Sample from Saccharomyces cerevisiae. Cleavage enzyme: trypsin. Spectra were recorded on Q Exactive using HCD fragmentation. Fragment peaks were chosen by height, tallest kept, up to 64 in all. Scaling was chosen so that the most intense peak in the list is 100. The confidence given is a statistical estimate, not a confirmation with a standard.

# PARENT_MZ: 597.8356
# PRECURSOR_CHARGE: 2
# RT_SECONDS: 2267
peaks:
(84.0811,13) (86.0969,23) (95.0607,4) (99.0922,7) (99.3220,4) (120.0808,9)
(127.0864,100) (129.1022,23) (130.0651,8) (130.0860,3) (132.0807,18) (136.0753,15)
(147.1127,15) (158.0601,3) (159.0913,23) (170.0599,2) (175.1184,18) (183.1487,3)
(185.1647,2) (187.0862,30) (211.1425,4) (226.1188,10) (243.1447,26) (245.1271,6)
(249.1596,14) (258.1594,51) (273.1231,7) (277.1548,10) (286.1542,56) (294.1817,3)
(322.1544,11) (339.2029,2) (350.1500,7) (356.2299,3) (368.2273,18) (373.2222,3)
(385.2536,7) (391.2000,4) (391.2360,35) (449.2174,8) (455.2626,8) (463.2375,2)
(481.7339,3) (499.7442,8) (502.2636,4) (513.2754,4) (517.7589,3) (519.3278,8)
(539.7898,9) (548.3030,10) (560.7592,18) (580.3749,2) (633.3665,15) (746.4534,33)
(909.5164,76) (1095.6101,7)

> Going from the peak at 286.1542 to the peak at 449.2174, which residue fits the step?
Gap of 163.0632 observed, consistent with residue mass 163.0633 for tyrosine (Y).

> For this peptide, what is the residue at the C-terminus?
Lysine, symbol K.

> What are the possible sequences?
  VWYLNKPFK 99%

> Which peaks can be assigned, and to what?
909.5164: y7+
286.1542: b2+
258.1594: a2+
391.2360: y3+
746.4534: y6+
243.1447: internal NK
86.0969: imm L/I
129.1022: y1-H2O+
159.0913: imm W
633.3665: y5+
136.0753: imm Y
147.1127: y1+
84.0811: imm K-NH3
322.1544: internal WY-CO
548.3030: y8++
277.1548: y2-NH3+
120.0808: imm F
539.7898: y8-NH3++
455.2626: y7++
519.3278: y4+
449.2174: b3+
350.1500: internal WY
245.1271: internal PF
391.2000: internal YLN
294.1817: y2+
373.2222: y3-H2O+
356.2299: internal LNK
130.0860: y1-NH3+